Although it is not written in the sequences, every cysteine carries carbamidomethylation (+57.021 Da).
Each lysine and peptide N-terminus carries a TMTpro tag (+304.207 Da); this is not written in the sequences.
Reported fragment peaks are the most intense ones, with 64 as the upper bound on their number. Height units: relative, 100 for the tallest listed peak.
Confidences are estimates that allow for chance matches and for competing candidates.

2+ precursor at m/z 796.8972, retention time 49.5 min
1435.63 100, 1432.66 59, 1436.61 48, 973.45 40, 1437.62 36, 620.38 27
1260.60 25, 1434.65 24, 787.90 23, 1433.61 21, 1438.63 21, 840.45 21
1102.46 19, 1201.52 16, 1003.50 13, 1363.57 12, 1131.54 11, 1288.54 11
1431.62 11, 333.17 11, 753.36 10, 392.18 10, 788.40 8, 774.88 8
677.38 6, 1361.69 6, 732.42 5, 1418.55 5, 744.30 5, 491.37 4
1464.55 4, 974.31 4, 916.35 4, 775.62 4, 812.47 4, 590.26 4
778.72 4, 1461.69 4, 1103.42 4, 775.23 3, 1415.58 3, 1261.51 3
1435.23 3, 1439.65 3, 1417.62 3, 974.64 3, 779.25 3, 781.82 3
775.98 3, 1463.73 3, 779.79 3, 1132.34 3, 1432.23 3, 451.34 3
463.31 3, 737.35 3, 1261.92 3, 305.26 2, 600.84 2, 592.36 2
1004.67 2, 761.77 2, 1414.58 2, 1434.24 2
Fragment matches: y3 = 333.17, b1 = 392.18, a2 = 463.31, b2 = 491.37, y5 = 590.26, a3 = 592.36, b3 = 620.38, b4 = 677.38, y6 = 753.36, precursor-H2O^2+ = 787.90, a5 = 812.47, b5 = 840.45, y7 = 916.35, y8 = 973.45, y8 isotope = 974.31, b6 = 1003.50, b6 isotope = 1004.67, y9 = 1102.46, y9 isotope = 1103.42, b7 = 1131.54, b7 isotope = 1132.34, y10 = 1201.52, b8 = 1260.60, b8 isotope = 1261.51, b9 = 1361.69, b10 = 1418.55
Proposed sequence: SVEGYYQETGR
Probability correct: 99%
Runners-up: none in contention
Molecular formula: C63[13C]7H106N16[15N]2O24 | Bond coverage: 10 of 10 | Source protein: DNA helicase RecQ (KY5_4721, A0A291QDG1) | Location: 329-339 | Measured neutral mass: 1591.780 Da | Residues whose order the peaks leave open: none

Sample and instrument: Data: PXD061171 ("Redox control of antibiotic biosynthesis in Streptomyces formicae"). The biological source of the sample is Streptomyces formicae. The proteins had been digested by trypsin. Acquisition: CID on Orbitrap Eclipse. Fragment masses are of low resolution, good to about 0.5 m/z.